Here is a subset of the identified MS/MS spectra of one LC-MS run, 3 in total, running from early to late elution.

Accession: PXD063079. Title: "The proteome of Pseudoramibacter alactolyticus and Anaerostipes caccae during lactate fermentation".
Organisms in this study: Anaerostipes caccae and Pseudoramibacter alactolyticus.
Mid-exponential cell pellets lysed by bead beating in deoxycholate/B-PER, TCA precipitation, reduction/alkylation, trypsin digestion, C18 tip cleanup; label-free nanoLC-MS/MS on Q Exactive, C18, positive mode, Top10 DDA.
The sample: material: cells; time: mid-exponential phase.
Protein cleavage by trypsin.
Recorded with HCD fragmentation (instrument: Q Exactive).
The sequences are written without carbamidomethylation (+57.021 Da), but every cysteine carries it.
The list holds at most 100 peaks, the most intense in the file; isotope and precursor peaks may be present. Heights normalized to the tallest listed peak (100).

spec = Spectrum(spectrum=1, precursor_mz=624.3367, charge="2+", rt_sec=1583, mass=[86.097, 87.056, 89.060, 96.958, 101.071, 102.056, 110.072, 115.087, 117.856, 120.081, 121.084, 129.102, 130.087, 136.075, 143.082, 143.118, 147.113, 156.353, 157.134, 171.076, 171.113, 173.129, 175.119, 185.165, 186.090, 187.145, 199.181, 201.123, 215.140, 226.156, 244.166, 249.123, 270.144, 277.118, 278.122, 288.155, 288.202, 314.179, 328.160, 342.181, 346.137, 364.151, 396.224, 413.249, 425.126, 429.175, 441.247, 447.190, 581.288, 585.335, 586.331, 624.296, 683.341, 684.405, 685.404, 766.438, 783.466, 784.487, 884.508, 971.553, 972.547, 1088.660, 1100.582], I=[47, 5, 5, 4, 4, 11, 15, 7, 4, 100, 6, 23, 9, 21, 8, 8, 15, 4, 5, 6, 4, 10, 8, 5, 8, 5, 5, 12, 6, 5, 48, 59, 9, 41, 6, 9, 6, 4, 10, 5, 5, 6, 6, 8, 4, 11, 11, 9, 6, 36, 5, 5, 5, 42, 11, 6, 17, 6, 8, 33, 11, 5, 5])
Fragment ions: y1 +K 147.113 | y2 +P 244.166 | y6 585.335 | y7 +V 684.405 | y8 +V 783.466 | y10 +ST 971.553 | b2 +FE 277.118 | b3 +S 364.151 | y1-H2O 129.102 | y1-NH3 130.087 | y2-H2O 226.156 | y8-NH3 766.438 | b3-H2O 346.137 | b4-H2O 447.190 | a2 249.123 | TV-CO internal 173.129 | TV internal 201.123 | STV-H2O internal 270.144 | STV internal 288.155 | VGGN internal 328.160 | L/I immonium 86.097 | N immonium 87.056 | E immonium 102.056 | F immonium 120.081 | F immonium 13C 121.084 | b2 13C 278.122 | y7 13C 685.404
Best candidate: FESTVVGGNIPK, 99%
Theoretical neutral mass: 1246.6558 Da; Backbone bonds with an ion: 7 of 11; Neutral mass: 1246.659 Da; Order not shown by the fragments: F1-E2, G7-I10

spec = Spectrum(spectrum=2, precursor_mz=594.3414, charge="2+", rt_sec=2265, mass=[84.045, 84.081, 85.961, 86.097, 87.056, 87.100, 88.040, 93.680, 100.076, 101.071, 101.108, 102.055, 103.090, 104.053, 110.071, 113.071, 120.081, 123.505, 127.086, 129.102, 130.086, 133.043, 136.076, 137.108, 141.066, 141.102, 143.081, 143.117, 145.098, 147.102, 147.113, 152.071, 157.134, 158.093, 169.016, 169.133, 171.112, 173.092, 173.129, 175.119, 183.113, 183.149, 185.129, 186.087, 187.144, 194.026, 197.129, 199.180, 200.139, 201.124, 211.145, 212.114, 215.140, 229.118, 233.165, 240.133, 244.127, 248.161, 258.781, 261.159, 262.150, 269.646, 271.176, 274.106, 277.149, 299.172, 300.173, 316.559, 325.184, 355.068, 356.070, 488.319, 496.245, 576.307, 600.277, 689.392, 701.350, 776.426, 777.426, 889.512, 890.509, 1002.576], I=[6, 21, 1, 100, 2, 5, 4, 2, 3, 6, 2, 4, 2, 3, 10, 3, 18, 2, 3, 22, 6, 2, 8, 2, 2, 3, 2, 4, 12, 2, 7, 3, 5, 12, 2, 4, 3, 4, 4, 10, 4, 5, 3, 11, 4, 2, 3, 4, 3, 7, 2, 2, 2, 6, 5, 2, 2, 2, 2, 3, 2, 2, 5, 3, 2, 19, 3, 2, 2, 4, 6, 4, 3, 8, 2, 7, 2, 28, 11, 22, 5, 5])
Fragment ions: y1 +R 175.119 | y5 576.307 | y6 +L 689.392 | y7 +S 776.426 | y8 +L 889.512 | b2 +NA 186.087 | b3 +L 299.172 | a1 87.056 | a2 158.093 | a3 271.176 | AL-CO internal 157.134 | LS-CO internal 173.129 | LS-H2O internal 183.113 | AL internal 185.129 | LS internal 201.124 | L/I immonium 86.097 | L/I immonium 13C 87.100 | b3 13C 300.173 | y7 13C 777.426 | y8 13C 890.509
Best candidate: NALLSLSSNIR, 99%
Theoretical neutral mass: 1186.6670 Da; Backbone bonds with an ion: 6 of 10; Neutral mass: 1186.668 Da; Order not shown by the fragments: N1-A2, S7-I10

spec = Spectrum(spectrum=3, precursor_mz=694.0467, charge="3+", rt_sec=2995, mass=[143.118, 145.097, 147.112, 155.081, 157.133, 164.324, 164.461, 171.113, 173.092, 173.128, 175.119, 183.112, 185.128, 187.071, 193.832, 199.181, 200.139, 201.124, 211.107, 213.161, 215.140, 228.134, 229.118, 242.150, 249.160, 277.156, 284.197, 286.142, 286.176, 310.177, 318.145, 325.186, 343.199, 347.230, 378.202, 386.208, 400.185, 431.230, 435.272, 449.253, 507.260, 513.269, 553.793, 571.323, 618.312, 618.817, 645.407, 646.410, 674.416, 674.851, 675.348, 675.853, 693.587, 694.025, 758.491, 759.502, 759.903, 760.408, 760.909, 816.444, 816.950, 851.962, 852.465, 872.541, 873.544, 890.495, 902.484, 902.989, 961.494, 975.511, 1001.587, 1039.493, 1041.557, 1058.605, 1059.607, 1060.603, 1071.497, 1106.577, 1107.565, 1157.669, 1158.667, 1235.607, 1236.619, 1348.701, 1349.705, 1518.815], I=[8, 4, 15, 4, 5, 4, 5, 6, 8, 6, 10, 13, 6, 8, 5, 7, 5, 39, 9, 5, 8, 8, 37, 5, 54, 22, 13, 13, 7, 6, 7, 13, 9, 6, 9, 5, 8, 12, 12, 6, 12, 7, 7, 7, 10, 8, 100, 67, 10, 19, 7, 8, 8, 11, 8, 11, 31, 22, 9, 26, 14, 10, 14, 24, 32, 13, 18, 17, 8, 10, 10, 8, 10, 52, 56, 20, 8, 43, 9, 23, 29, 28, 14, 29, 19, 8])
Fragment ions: y1 +K 147.112 | y3 +SI 347.230 | y6 +KAQ 674.416 | y8 +TD 890.495 | y10 +SE 1106.577 | y10^2 553.793 | y11 +E 1235.607 | y11^2 618.312 | y12 +L 1348.701 | y12^2 674.851 | y14 +GI 1518.815 | y14^2 759.903 | y15^2 +I 816.444 | y16^2 +A 851.962 | y17^2 +T 902.484 | b2 +LY 277.156 | b3 +T 378.202 | y18-NH3^2 975.511 | b4-H2O 431.230 | a2 249.160 | AIG internal 242.150 | IGI internal 284.197 | TAI internal 286.176 | TAIG internal 343.199 | y11^2 13C 618.817 | y12^2 13C 675.348 | y12^2 13C2 675.853 | y14^2 13C 760.408 | y14^2 13C2 760.909 | y15^2 13C 816.950 | y16^2 13C 852.465 | y17^2 13C 902.989 | y11 13C 1236.619 | y12 13C 1349.705
Best candidate: LYTAIGILESETDKAQSIK, 99%
Theoretical neutral mass: 2079.1100 Da; Backbone bonds with an ion: 11 of 18; Neutral mass: 2079.118 Da; Order not shown by the fragments: L1-Y2, G6-I7, S10-E11, T12-D13, K14-Q16, S17-I18
Further peaks fit a co-eluting peptide: EVVGENIPIFLR, 2+, precursor 693.39. Ions: y1 175.119 | b2 229.118 | y3 435.272 | y5 645.407 | y6 758.491 | y9 1058.605 | y10 1157.669